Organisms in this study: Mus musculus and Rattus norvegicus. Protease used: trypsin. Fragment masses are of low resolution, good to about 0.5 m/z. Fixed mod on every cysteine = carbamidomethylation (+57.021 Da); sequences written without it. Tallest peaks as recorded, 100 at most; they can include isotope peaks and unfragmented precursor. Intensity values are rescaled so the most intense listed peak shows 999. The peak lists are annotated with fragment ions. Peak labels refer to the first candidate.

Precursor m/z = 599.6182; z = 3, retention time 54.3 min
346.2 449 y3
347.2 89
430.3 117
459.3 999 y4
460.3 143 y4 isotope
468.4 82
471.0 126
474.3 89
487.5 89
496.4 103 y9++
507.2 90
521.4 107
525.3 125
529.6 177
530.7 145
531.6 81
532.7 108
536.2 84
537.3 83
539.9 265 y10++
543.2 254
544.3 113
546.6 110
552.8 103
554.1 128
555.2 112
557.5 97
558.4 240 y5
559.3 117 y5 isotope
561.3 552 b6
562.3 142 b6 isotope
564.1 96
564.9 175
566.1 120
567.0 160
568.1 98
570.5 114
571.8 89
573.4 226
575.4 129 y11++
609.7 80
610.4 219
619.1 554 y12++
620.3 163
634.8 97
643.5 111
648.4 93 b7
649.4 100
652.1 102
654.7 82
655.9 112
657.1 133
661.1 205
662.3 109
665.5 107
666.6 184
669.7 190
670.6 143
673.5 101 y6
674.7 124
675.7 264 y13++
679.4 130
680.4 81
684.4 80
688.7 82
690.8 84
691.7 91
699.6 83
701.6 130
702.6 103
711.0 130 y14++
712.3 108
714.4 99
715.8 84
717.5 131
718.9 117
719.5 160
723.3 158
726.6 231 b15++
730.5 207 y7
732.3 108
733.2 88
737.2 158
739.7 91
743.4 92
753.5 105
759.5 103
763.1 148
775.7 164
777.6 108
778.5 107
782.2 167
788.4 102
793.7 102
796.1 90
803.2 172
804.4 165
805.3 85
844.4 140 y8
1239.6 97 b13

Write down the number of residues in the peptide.
Number of residues: 18.

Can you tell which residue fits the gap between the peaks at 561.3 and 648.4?
Observed 87.1, residue mass 87.0, matched to serine (S).

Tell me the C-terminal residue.
Residue: arginine (R).

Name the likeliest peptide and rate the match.
SSSDALSASFNGDVLGNR [99%]

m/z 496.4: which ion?
You are looking at y9++ at m/z 496.4, which corresponds to the last 9 residues (FNGDVLGNR), charge 2+.

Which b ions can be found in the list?
b6, b7, b13 and b15.

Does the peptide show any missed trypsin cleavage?
Missed sites: 0.